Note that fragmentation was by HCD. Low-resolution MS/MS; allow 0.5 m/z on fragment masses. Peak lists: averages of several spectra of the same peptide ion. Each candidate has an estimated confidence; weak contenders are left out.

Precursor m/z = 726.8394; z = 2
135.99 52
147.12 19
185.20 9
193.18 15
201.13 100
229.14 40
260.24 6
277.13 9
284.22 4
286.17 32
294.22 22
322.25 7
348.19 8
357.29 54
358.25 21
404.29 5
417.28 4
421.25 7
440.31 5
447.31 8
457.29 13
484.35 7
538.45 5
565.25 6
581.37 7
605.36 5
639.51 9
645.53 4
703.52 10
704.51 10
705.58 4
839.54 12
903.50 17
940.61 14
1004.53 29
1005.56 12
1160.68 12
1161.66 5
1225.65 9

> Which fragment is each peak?
294.22: y2+ +KF | 457.29: y3+ +Y | 703.52: y5+ +M[Oxidation]V | 903.50: y7+ +AE | 1004.53: y8+ +T | 229.14: b2+ +DL | 286.17: b3+ +G | 277.13: y2-NH3+ | 440.31: y3-NH3+ | 538.45: y4-H2O+ | 201.13: a2+ | 421.25: a4+ | 135.99: Y immonium | 1005.56: y8+ 13C

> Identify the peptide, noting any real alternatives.
1. DLGYTAEM[Oxidation]VYKF [0.99]

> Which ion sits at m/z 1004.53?
The ion y8+ accounts for m/z 1004.53: the last 8 residues (TAEMVYKF), charge 1+.

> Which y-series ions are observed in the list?
y2, y3, y5, y7 and y8.